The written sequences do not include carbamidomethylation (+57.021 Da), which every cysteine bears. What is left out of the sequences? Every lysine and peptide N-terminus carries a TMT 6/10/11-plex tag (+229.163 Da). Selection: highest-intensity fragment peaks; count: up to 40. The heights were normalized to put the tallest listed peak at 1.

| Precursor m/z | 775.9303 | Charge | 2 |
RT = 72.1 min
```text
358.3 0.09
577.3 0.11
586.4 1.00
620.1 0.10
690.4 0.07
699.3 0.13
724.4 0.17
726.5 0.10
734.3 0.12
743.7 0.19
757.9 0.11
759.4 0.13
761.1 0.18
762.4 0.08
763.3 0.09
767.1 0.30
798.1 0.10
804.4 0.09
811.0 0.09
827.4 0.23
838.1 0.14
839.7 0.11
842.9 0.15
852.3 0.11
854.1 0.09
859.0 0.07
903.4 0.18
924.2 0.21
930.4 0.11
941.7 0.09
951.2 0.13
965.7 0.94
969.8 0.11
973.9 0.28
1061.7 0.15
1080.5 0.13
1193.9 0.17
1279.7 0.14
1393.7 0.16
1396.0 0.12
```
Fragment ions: 577.3 y5, 724.4 y6, 852.3 y7, 965.7 y8, 1080.5 y9, 358.3 b1, 586.4 b3, 699.3 b4, 827.4 b5, 1061.7 b7, 1279.7 b9, 767.1 prec-H2O++
Best hit: QIDLQFSFAPR, 99%
Formula: C69[13C]4H112N17[15N]O19
Explained intensity: 49%
Cleavages seen: 8 of 10
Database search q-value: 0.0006
Source protein: E3 ubiquitin-protein ligase ZNF598 (Znf598, Q80YR4)
Protein's organism: Mus musculus

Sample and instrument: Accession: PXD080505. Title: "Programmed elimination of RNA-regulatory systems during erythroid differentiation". Species listed for the study: Homo sapiens and Mus musculus. Sample details: material: sorted blood reticulocytes; method: TMT multiplexed, SPS-MS3 with FAIMS; fraction: BPRP fraction 01. Protein digestion was performed with trypsin. The technique used to fragment the peptides was CID. MS2 resolution: low (0.5 m/z tolerance).